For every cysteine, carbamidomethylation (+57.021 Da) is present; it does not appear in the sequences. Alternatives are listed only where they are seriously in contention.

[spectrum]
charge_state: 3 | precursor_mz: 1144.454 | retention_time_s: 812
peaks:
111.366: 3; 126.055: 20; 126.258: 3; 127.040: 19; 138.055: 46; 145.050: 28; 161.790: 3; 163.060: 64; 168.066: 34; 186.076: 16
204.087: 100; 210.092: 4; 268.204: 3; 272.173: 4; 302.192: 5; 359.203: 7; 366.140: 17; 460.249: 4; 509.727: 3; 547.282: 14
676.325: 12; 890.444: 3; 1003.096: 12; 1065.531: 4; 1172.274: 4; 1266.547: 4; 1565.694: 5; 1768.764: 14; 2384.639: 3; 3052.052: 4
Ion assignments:
y2 +PR	272.173
y3 +S	359.203
y4 +T	460.249
y5 +S	547.282
y6 +E	676.325
oxonium HexNAc fragment	138.055
oxonium HexNAc-2H2O	168.066
oxonium HexNAc-H2O	186.076
oxonium HexNAc	204.087
oxonium HexHexNAc	366.140
Y0	1565.694
Y1	1768.764
Proposed peptide: GN[Glycan:HexNAc2Hex9]QSDSSTLESTSPR as its M+1 isotope (confidence 0.90)
Modified residues: an N-glycan of composition HexNAc2Hex9 on N2
Molecular formula: C130H216N22O84
Calculated mass: 3429.3307 Da
Explained intensity: 59%
Organism: Phaeodactylum tricornutum
Observed mass: 3430.340 Da (M+1 peak)

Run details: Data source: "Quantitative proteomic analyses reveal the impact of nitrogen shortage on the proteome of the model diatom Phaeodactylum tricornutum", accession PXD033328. The sample derives from Phaeodactylum tricornutum. Sample details: strain: Pt1 CCMP2561; material: cells; time: 7 days. The peptides result from digestion with trypsin. Fragmentation by HCD; spectra measured on Q Exactive HF.